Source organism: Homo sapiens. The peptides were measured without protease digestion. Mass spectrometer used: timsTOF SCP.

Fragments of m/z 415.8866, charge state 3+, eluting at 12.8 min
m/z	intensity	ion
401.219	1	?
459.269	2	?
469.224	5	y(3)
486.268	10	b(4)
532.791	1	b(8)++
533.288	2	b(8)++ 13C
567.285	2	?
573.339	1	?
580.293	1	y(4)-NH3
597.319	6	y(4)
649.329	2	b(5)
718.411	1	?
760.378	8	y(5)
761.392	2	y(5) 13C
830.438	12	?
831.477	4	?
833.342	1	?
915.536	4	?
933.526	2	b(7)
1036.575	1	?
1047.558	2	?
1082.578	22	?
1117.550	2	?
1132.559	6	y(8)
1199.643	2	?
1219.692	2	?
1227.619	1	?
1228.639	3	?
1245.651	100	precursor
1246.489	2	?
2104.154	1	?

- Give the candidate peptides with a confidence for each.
    IRSEYKRMY (99%)

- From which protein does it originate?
  Annexin A11 (ANXA11, P50995), residues 469 to 477.

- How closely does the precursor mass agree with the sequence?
  Theoretical m/z 415.8851; mass error +3.5 ppm.

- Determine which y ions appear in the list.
  y3, y4, y5 and y8.